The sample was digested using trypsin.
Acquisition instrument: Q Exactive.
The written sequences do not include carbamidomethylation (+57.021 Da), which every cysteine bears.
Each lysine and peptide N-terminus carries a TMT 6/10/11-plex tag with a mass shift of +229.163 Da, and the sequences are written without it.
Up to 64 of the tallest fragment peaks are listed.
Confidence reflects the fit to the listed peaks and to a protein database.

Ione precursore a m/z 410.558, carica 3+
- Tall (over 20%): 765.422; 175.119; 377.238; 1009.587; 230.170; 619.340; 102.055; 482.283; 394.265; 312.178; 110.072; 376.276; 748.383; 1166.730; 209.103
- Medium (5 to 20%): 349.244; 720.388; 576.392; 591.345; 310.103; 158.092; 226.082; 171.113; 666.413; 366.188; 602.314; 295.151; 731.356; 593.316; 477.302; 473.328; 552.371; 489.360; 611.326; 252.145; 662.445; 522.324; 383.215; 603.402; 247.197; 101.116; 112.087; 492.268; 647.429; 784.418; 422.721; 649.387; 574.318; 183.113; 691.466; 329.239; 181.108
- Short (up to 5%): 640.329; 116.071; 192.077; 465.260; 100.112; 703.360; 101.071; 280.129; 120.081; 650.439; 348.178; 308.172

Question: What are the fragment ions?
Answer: 175.119 -> y1 +R, 312.178 -> y2 +H, 383.215 -> y3 +A, 482.283 -> y4 +V, 611.326 -> y5 +E, 377.238 -> b1 +F, 619.340 -> b3 +QN, 748.383 -> b4 +E, 158.092 -> y1-NH3, 295.151 -> y2-NH3, 366.188 -> y3-NH3, 465.260 -> y4-NH3, 593.316 -> y5-H2O, 602.314 -> b3-NH3, 731.356 -> b4-NH3, 349.244 -> a1, 477.302 -> a2, 591.345 -> a3, 720.388 -> a4, 171.113 -> int VA, 181.108 -> int AH-CO, 209.103 -> int AH, 308.172 -> int VAH, 101.071 -> imm(Q), 102.055 -> imm(E), 110.072 -> imm(H), 112.087 -> imm(R-NH3), 120.081 -> imm(F), 230.170 -> intact tag

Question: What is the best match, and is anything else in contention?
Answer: FQNEVAHR
Posterior probability: 99%
Lower-ranked matches: -

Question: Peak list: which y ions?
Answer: y1, y2, y3, y4 and y5.

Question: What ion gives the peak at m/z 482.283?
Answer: m/z 482.283 is labelled y4, which refers to the last 4 residues (VAHR), charge 1+.

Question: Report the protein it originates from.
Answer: Uncharacterized protein (GAY51_05125, A0A6A9GT12), residues 82 to 89; the same sequence is also encoded elsewhere (other genes: 1).